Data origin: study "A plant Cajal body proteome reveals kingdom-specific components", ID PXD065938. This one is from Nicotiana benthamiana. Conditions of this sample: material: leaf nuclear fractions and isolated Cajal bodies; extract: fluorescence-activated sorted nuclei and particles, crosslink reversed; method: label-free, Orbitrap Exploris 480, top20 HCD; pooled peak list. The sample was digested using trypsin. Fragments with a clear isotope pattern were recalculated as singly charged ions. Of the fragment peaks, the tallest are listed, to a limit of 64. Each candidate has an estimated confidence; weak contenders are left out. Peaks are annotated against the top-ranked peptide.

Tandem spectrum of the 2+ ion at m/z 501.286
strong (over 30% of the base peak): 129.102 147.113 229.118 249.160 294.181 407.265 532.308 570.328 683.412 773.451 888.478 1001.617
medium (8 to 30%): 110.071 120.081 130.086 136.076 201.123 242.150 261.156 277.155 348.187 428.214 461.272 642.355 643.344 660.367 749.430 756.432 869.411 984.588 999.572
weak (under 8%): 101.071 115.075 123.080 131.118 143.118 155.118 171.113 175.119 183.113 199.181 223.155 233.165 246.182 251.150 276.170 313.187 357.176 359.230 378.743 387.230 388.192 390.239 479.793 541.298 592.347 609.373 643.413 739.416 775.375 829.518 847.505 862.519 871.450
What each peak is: 147.113 y1+, 261.156 y2+, 348.187 y3+, 461.272 y4+, 532.308 y5+, 660.367 y6+, 773.451 y7+, 387.230 y7++, 888.478 y8+, 229.118 b2+, 541.298 b5+, 129.102 y1-H2O+, 130.086 y1-NH3+, 642.355 y6-H2O+, 643.344 y6-NH3+, 871.450 y8-NH3+, 201.123 a2+, 313.187 int. LQA, 357.176 int. DLQ, 428.214 int. DLQA, 101.071 immonium Q
Suggested sequence: IDLQALSNK
Posterior probability: 99%
Formula: C43H76N12O15; Theoretical neutral mass: 1000.5553 Da; Backbone bonds with an ion: 8 of 8; Precursor neutral mass: 1000.557 Da